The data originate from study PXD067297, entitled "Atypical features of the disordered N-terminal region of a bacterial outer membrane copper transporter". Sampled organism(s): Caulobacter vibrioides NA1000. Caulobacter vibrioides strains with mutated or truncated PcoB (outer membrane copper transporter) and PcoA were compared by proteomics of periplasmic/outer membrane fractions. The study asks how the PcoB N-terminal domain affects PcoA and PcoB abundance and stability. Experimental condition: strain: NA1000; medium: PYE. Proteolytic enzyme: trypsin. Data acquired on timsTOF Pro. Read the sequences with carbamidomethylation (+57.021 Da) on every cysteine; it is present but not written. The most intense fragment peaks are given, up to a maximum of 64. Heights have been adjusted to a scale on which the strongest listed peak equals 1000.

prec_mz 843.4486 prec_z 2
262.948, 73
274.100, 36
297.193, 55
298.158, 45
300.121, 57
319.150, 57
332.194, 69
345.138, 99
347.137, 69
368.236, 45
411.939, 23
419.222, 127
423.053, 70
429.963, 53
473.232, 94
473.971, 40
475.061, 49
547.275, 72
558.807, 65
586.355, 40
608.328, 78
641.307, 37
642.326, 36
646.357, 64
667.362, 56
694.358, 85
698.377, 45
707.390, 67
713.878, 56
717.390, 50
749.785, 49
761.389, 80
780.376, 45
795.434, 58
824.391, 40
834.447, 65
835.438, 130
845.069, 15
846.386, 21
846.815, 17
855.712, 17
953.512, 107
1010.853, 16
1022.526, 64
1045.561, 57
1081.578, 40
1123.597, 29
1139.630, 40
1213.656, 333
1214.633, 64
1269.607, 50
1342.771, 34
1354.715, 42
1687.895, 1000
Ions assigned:
332.194,y4+
419.222,y5+ +S
547.275,y6+ +Q
646.357,y7+ +V
717.390,y8+ +A
1045.561,y11+ +AEK
558.807,y12++ +A
1213.656,y13+ +P
274.100,b3+ +SAD
345.138,b4+ +A
473.232,b5+ +K
1354.715,b14+
698.377,y15-NH3++
694.358,b8-H2O+
824.391,b9-NH3+
1022.526,b11-H2O+
761.389,b17-H2O++
834.447,precursor-H2O++
297.193,int AKP
Ranked matches:
#1 SADAKPAAEKAVQSAGGK (confident, 99%)
Modifications: none
Precursor mass error: +4.9 ppm
Explained intensity: 36%
Bond coverage: 10 of 17
Source protein: TonB-dependent receptor (CCNA_03248, A0A0H3CB68)
Location: 25-42
Organism: Caulobacter vibrioides
Neutral mass: 1684.883 Da
Peptide ends: one end was not made by the enzyme
Stretches of unproven order: S1-D3, A8-K10, A15-K18